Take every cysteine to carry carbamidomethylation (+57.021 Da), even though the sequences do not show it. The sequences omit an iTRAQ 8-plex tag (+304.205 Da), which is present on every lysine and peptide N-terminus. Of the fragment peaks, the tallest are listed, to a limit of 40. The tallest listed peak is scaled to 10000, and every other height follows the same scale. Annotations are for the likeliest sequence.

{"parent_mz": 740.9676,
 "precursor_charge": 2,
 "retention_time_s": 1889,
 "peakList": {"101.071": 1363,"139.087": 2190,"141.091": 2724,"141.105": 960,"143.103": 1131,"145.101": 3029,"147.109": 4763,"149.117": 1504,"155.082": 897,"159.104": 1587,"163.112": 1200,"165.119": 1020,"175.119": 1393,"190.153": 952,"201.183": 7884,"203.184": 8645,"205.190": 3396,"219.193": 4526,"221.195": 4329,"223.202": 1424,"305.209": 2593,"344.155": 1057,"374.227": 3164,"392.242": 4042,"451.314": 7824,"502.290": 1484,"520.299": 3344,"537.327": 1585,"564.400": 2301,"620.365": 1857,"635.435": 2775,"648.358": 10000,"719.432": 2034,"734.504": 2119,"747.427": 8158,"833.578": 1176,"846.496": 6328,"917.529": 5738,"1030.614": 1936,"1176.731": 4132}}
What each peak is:
451.314,y1 +K
564.400,y2 +I
635.435,y3 +A
734.504,y4 +V
833.578,y5 +V
392.242,b1 +S
520.299,b2 +Q
648.358,b3 +Q
747.427,b4 +V
846.496,b5 +V
917.529,b6 +A
1030.614,b7 +I
502.290,b2-H2O
620.365,a3
719.432,a4
101.071,immonium Q
305.209,tag ion
Shortlist: {"SQQVVAIK": "99%"}
Modified residues: only the fixed ones
Observed mass: 1479.921 Da
Order not fixed by the main ion series: none

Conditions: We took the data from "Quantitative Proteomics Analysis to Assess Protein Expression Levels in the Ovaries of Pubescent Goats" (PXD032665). Origin (species): Capra hircus. Sample details: strain: Anhui white goat; material: ovary; itraq mix: prepubertal and pubertal ovaries. Digestion of the proteins employed trypsin. The mass spectrometer was Q Exactive HF.